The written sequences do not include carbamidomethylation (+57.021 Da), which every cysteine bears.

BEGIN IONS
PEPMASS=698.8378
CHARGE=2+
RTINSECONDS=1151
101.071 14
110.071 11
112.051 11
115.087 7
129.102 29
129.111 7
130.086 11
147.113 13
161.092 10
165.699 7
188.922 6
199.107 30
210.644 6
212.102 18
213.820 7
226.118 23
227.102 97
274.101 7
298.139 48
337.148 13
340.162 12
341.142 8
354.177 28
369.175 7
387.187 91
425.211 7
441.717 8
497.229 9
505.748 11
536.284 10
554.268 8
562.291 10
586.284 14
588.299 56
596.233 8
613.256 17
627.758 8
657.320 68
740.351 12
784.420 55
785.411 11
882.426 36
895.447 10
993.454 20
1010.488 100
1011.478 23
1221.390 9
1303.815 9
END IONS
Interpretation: KAQEEAPQQPEAA
Match confidence: confident
Modified residues: none | Formula: C58H93N17O23 | Precursor error: -1.4 ppm | Explained intensity: 47% | Bond coverage: 6 of 12 | From protein: Band 4.1-like protein 1 (EPB41L1, Q9H4G0) | Position in protein: 13-25 | Termini: one end was not made by the enzyme | Stretches of unproven order: K1-E5, P7-Q8
Peaks accounted for:
b9	1010.49
y4	387.19
b6	657.32
EAP internal	298.14
b8	882.43
PQQ internal	354.18
b9-NH3	993.45
b5	586.28
imm(Q)	101.07
y7	740.35
b9^2	505.75
y2	161.09
y5-H2O	497.23
b8^2	441.72
b10^2	554.27
APQQ internal	425.21
y4-H2O	369.18

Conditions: Source organism: Homo sapiens. Recorded for this sample: material: brain; extract: sarkosyl-insoluble fraction; method: label-free LC-MS/MS, Q Exactive Plus. The sample was digested using trypsin. Fragmentation type: HCD.